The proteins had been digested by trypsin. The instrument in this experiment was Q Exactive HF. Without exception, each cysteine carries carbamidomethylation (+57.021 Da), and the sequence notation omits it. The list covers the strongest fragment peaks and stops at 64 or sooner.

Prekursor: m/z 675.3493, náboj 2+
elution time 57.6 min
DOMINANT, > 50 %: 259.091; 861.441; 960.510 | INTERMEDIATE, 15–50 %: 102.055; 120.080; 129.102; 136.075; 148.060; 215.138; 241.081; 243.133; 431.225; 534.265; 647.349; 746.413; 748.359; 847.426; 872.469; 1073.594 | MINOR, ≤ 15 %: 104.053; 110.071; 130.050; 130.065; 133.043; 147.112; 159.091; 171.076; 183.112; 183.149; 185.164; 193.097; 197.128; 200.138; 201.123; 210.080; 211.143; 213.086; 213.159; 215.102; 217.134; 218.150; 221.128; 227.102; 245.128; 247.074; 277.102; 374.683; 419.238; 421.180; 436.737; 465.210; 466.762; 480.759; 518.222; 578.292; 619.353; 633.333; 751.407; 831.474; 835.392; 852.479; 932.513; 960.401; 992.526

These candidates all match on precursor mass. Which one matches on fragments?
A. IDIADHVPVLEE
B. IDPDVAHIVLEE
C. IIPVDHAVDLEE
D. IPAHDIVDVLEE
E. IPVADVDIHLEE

Choose D, IPAHDIVDVLEE. b and y ions matched to peaks: 7 for A, 9 for B, 6 for C, 12 for D and 6 for E.

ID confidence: 99%
Interpreted peaks:
ion	m/z
imm E	102.055
imm H	110.071
y1-H2O	130.050
y1	148.060
a2	183.149
int(IV-CO)	185.164
b2	211.143
int(IV)	213.159
int(VD)	215.102
int(LE-CO)	215.138
int(LE)	243.133
y2-H2O	259.091
y2	277.102
b4	419.238
int(PAHD)	421.180
b8^2	431.225
b9^2	480.759
b5	534.265
a6	619.353
int(PAHDIV)	633.333
b6	647.349
b7	746.413
b8	861.441
a9	932.513
b9	960.510
b10	1073.594